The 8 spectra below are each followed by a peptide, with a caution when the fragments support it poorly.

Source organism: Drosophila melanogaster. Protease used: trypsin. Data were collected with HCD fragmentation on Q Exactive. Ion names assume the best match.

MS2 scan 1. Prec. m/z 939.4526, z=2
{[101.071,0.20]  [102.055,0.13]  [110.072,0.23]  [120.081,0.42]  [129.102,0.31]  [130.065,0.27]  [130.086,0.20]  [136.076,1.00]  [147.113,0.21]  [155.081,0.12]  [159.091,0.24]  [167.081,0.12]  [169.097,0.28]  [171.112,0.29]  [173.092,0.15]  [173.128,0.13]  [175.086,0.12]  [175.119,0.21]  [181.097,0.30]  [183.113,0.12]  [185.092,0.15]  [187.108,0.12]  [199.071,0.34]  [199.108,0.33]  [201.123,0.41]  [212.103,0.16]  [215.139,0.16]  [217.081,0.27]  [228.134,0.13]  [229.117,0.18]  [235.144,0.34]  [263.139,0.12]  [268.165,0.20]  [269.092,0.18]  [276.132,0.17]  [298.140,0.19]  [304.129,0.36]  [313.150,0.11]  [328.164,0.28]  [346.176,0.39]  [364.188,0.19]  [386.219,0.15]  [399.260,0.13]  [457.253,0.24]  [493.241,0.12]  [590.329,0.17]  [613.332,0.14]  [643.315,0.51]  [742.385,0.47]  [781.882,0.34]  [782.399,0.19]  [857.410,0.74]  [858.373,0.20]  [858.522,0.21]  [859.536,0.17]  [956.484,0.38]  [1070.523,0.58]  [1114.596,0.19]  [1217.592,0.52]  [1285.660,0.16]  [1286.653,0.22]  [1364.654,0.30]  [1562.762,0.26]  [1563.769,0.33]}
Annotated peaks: {"175.12": "y1+", "386.22": "y4+", "457.25": "y5+", "643.32": "y7+", "742.39": "y8+", "857.41": "y9+", "956.48": "y10+", "1070.52": "y11+", "1217.59": "y12+", "1364.65": "y13+", "1562.76": "y15+", "781.88": "y15++", "217.08": "b2+", "199.07": "b2-H2O+", "298.14": "b3-H2O+", "102.06": "a1+", "212.10": "int(GPG)", "328.16": "int(PTF-H2O)", "346.18": "int(PTF)", "120.08": "F immonium", "1563.77": "y15+ isotope"}
Candidate: ESVPTFFNVDVGEAGPGR
Estimated probability: 99%
Error: -2.6 ppm
Explained intensity: 44%
Backbone bonds with an ion: 12 of 17
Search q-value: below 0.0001
Protein match: Filamin-A (cher, Q9VEN1)
Observed mass: 1876.891 Da

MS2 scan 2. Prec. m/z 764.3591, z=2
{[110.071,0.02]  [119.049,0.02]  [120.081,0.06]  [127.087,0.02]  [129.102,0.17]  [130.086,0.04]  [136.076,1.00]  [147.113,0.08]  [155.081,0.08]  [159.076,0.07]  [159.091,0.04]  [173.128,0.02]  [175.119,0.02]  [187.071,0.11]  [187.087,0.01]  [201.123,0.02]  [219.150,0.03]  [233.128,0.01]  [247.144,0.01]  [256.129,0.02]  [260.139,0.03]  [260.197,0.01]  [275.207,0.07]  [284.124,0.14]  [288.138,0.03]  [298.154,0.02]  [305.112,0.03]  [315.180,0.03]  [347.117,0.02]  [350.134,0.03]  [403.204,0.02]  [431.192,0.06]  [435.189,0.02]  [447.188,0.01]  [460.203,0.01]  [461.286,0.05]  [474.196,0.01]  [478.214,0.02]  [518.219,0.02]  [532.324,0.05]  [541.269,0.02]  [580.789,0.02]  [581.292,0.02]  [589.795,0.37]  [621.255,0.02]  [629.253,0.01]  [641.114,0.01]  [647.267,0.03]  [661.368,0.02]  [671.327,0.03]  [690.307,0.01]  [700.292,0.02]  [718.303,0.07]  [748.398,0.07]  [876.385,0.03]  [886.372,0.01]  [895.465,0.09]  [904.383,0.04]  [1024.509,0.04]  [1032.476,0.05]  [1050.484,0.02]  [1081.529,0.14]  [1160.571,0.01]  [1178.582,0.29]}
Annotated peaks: {"147.11": "y1+", "275.21": "y2+", "461.29": "y3+", "532.32": "y4+", "661.37": "y5+", "748.40": "y6+", "895.47": "y7+", "1024.51": "y8+", "1081.53": "y9+", "541.27": "y9++", "1178.58": "y10+", "589.80": "y10++", "671.33": "y11++", "187.07": "b2+", "350.13": "b3+", "447.19": "b4+", "129.10": "y1-H2O+", "130.09": "y1-NH3+", "1160.57": "y10-H2O+", "580.79": "y10-H2O++", "159.08": "a2+", "127.09": "int(PG-CO)", "155.08": "int(PG)", "284.12": "int(PGE)", "315.18": "int(WK)", "431.19": "int(PGEF)", "435.19": "int(FSEA)", "474.20": "int(SEAW)", "647.27": "int(PGEFSE)", "120.08": "F immonium", "136.08": "Y immonium", "159.09": "W immonium", "581.29": "y10-H2O++ isotope"}
Candidate: DAYPGEFSEAWKK
Estimated probability: 99%
Error: -0.3 ppm
Explained intensity: 82%
Backbone bonds with an ion: 11 of 12
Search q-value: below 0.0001
Protein match: FACT complex subunit spt16 (dre4, Q8IRG6)
Observed mass: 1526.704 Da

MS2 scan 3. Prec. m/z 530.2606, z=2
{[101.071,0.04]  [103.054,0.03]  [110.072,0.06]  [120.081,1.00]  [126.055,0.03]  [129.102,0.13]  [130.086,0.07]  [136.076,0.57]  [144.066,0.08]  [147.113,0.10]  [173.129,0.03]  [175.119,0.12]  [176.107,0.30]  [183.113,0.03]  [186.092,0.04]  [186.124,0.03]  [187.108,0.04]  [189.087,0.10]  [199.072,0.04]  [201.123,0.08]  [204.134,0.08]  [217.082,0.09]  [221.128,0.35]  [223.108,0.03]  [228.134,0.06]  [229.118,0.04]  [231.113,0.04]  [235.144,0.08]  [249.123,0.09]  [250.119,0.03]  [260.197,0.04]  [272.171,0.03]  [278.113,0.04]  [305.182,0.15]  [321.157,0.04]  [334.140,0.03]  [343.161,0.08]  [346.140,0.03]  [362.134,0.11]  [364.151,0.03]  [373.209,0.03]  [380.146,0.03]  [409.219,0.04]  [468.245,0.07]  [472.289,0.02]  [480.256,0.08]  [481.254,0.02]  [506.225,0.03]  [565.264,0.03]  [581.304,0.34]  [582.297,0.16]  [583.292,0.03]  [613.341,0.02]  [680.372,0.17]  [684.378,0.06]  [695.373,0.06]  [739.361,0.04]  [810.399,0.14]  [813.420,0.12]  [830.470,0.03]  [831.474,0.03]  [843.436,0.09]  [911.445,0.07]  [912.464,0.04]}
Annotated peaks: {"175.12": "y1+", "409.22": "y3+", "480.26": "y4+", "581.30": "y5+", "680.37": "y6+", "843.44": "y7+", "217.08": "b2+", "380.15": "b3+", "321.16": "y2-NH3+", "199.07": "b2-H2O+", "362.13": "b3-H2O+", "189.09": "a2+", "136.08": "Y immonium"}
Candidate: DTYVTAAYR
Estimated probability: 95%
Error: +3.2 ppm
Explained intensity: 30%
Backbone bonds with an ion: 6 of 8
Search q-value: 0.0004
Observed mass: 1058.507 Da
Probably co-isolated: FTDINYTGK/2 at m/z 529.76, with y1+ 147.11, y2+ 204.13, b2+ 249.12, y3+ 305.18, b3+ 364.15, y4+ 468.25, y6+ 695.37, y7+ 810.40, y8+ 911.45

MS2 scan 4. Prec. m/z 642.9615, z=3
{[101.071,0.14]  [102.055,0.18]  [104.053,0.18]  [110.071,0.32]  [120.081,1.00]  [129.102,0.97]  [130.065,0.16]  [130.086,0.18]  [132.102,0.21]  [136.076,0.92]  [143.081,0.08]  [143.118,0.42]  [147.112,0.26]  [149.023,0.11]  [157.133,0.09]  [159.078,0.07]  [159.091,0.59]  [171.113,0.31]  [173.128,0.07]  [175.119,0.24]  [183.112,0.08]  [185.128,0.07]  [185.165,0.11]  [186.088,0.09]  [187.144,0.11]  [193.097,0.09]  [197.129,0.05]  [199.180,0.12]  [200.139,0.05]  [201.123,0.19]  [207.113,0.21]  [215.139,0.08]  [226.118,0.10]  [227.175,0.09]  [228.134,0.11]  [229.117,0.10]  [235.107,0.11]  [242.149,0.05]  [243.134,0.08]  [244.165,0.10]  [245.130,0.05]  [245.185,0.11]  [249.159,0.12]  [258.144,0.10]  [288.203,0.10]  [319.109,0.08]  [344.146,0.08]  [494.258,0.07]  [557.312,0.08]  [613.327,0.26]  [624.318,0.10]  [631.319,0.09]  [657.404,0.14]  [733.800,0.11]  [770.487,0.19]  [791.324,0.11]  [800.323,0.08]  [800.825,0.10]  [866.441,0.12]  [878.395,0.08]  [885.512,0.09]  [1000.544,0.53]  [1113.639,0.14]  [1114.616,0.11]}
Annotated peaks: {"147.11": "y1+", "494.26": "y4+", "631.32": "y5+", "129.10": "y1-H2O+", "130.09": "y1-NH3+", "258.14": "y2-H2O+", "102.06": "E immonium", "104.05": "M immonium", "110.07": "H immonium", "120.08": "F immonium"}
Candidate: DDKNAVM(ox)DMLFHAFEK
Estimated probability: 30%
Runners-up: DDKNAVMDM(ox)LFHAFEK (confidence 30%)
These differ only in where the modification sits.
Observed mass: 1925.863 Da

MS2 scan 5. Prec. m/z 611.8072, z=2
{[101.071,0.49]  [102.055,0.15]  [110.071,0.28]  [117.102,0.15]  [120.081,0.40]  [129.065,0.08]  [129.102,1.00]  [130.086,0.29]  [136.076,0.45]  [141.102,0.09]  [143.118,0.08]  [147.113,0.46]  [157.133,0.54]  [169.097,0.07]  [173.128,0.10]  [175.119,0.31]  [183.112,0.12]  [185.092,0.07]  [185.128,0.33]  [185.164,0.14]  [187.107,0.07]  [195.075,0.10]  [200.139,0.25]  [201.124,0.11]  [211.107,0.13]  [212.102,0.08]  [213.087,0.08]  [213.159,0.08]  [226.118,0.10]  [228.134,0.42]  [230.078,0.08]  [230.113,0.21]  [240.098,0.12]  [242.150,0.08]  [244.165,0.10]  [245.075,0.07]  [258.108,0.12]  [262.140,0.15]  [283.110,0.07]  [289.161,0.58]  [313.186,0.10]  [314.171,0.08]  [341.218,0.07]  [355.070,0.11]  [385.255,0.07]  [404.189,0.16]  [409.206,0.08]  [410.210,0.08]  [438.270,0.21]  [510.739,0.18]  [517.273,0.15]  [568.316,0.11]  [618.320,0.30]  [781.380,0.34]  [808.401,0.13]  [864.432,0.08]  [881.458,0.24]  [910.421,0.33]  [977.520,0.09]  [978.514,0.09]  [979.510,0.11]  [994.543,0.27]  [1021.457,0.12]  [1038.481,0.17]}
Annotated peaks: {"175.12": "y1+", "289.16": "y2+", "404.19": "y3+", "517.27": "y4+", "618.32": "y5+", "781.38": "y6+", "910.42": "y7+", "1038.48": "y8+", "185.13": "b2+", "313.19": "b3+", "1021.46": "y8-NH3+", "510.74": "y8-H2O++", "157.13": "a2+", "101.07": "Q immonium", "102.06": "E immonium", "136.08": "Y immonium"}
Candidate: ALQEYTLDNR
Estimated probability: 99%
Error: +0.7 ppm
Explained intensity: 38%
Backbone bonds with an ion: 8 of 9
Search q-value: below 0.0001
Protein match: Tubulin-specific chaperone D (Tbcd, Q9VQ78)
Observed mass: 1221.600 Da

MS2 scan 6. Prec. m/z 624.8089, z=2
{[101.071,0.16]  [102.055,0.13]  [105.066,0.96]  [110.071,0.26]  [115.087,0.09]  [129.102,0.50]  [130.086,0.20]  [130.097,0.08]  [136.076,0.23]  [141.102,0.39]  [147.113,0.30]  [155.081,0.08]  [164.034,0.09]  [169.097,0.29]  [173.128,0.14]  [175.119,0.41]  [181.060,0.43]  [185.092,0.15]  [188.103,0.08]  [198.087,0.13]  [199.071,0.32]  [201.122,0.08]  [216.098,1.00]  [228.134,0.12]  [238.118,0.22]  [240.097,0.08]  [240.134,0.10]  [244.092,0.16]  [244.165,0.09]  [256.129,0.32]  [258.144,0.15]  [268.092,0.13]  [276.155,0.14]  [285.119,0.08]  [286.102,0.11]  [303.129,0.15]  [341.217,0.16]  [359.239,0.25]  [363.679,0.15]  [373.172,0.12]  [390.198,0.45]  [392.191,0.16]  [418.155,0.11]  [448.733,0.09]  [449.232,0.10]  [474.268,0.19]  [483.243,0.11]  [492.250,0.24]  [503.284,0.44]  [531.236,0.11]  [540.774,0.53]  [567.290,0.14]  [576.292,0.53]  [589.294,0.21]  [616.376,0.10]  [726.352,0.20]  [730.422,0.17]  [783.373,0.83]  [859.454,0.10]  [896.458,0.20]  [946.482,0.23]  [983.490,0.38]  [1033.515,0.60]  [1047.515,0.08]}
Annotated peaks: {"147.11": "y1+", "276.16": "y2+", "390.20": "y3+", "503.28": "y4+", "859.45": "y7+", "946.48": "y8+", "1033.52": "y9+", "216.10": "b2+", "303.13": "b3+", "129.10": "y1-H2O+", "130.09": "y1-NH3+", "258.14": "y2-H2O+", "373.17": "y3-NH3+", "198.09": "b2-H2O+", "199.07": "b2-NH3+", "285.12": "b3-H2O+", "286.10": "b3-NH3+", "188.10": "a2+", "341.22": "int(NIL)", "418.16": "int(SSEN)", "101.07": "Q immonium", "102.06": "E immonium"}
Candidate: SQSSENILNEK
Estimated probability: 99%
Error: +3.1 ppm
Explained intensity: 37%
Backbone bonds with an ion: 7 of 10
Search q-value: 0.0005
Protein match: Kinesin-like protein (pav, Q8SXT9)
Observed mass: 1247.603 Da

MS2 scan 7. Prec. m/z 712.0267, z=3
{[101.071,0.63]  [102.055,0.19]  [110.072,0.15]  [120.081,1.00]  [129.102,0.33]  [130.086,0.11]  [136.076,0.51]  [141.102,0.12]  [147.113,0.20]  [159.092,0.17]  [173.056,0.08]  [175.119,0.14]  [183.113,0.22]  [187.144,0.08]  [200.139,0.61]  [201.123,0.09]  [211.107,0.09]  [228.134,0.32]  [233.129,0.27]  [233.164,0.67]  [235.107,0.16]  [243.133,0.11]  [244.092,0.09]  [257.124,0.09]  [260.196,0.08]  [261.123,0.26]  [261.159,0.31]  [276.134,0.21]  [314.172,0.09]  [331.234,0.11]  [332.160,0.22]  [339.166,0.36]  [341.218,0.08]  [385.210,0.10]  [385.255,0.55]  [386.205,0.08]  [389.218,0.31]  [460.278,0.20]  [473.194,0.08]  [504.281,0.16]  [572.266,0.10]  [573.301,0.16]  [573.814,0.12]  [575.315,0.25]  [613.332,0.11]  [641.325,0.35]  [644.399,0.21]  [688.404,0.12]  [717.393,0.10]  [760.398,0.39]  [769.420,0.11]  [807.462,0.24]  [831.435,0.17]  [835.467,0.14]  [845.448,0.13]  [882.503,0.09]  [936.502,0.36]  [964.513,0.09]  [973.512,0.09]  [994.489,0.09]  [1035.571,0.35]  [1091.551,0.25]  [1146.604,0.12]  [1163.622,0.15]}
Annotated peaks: {"147.11": "y1+", "504.28": "y4+", "575.32": "y5+", "688.40": "y6+", "835.47": "y7+", "964.51": "y8+", "831.44": "y14++", "473.19": "b4+", "572.27": "b5+", "129.10": "y1-H2O+", "130.09": "y1-NH3+", "386.21": "y3-NH3+", "101.07": "Q immonium", "102.06": "E immonium", "120.08": "F immonium"}
Candidate: TDQQVLDQELEFIATQQK
Estimated probability: 90%
Error: -0.3 ppm
Explained intensity: 26%
Backbone bonds with an ion: 8 of 17
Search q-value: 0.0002
Protein match: Nuclear pore glycoprotein p62 (Nup62, Q7JXF5)
Observed mass: 2133.058 Da

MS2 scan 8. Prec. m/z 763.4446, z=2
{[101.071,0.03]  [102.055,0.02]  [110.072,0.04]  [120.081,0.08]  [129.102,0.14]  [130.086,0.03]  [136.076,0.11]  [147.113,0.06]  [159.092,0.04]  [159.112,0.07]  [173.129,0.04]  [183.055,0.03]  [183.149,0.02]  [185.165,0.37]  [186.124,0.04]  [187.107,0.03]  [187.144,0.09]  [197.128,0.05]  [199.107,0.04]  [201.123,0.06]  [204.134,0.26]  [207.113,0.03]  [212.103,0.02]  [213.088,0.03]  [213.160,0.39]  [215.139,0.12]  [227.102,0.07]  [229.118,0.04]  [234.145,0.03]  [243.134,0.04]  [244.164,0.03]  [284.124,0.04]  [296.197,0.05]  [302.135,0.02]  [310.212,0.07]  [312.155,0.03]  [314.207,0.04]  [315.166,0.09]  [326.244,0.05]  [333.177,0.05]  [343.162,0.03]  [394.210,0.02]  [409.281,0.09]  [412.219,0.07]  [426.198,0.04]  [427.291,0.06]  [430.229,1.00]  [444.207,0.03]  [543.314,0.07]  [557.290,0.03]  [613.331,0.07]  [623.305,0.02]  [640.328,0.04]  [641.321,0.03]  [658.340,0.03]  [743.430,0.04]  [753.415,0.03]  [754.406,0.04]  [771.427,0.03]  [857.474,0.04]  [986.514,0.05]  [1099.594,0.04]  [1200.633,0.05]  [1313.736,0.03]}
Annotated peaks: {"147.11": "y1+", "204.13": "y2+", "333.18": "y3+", "430.23": "y4+", "543.31": "y5+", "743.43": "y7+", "857.47": "y8+", "986.51": "y9+", "1099.59": "y10+", "1313.74": "y12+", "213.16": "b2+", "326.24": "b3+", "427.29": "b4+", "129.10": "y1-H2O+", "130.09": "y1-NH3+", "186.12": "y2-H2O+", "187.11": "y2-NH3+", "315.17": "y3-H2O+", "412.22": "y4-H2O+", "409.28": "b4-H2O+", "185.17": "a2+", "173.13": "int(SL-CO)", "187.14": "int(LT-CO)", "197.13": "int(LT-H2O)", "199.11": "int(PE-CO)", "201.12": "int(SL)", "215.14": "int(LT)", "227.10": "int(PE)", "243.13": "int(LE)", "284.12": "int(PEG)", "296.20": "int(VLT-H2O)", "314.21": "int(VLT)", "444.21": "int(LENS)", "102.06": "E immonium"}
Candidate: IVLTLENSLIPEGK
Estimated probability: 99%
Error: -1.1 ppm
Explained intensity: 75%
Backbone bonds with an ion: 11 of 13
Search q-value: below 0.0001
Observed mass: 1524.875 Da